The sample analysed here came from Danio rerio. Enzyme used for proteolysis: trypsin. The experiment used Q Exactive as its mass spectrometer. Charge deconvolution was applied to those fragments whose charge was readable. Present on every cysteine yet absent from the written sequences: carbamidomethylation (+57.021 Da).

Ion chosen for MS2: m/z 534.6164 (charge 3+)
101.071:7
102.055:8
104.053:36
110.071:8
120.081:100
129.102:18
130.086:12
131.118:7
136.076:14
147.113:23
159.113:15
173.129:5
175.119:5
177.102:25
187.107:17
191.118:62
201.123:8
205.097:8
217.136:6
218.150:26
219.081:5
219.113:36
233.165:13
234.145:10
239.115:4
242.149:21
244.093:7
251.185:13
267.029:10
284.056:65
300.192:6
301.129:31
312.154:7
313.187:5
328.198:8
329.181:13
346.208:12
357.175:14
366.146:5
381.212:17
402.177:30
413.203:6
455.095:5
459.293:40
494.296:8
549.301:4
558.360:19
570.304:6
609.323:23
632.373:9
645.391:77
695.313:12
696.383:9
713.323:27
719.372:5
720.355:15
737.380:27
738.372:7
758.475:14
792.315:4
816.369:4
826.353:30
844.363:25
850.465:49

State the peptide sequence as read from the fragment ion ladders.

Precursor m/z 534.6164 at 3+ works out to 1600.827 Da neutral mass.

The y series goes from the C-terminus, and its starting value is water plus a proton (19.018):
y1 147.113: +128.095 = K
y2 218.150: +71.037 = A
y3 346.208: +128.058 = Q
y4 459.293: +113.085 = L/I
y5 558.360: +99.067 = V
y6 645.391: +87.031 = S
y7 758.475: +113.084 = L/I
From the end of the y ladder to the whole peptide (MH+): 843.36 = an unread stretch

With a proton (1.007) as the starting point, the b ladder from the N-terminus reads:
b2 301.129: +300.122 = a gap that could be H + Y, or N + W
b3 402.177: +101.048 = T
b? 713.323: +311.146 = an unread stretch
b? 844.363: +131.040 = M

Putting the steps together: [gap 300.122]T[gap 311.146]MLSVLQAK. This is not a full sequence. L = Leu or Ile.

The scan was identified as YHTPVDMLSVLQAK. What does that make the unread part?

Gap 300.122 -> YH (300.122)
Gap 311.146 -> PVD (311.148)
Peptide mass: 1600.828 Da (calculated).

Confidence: very strong
Assignments: 147.113 y1, 218.150 y2, 346.208 y3, 459.293 y4, 558.360 y5, 645.391 y6, 758.475 y7, 301.129 b2, 402.177 b3, 713.323 b6, 844.363 b7, 129.102 y1-H2O, 130.086 y1-NH3, 201.123 y2-NH3, 328.198 y3-H2O, 329.181 y3-NH3, 695.313 b6-H2O, 826.353 b7-H2O, 816.369 a7, 300.192 internal LSV, 312.154 internal PVD, 313.187 internal LQA, 413.203 internal TPVD, 101.071 immonium Q, 104.053 immonium M, 110.071 immonium H, 136.076 immonium Y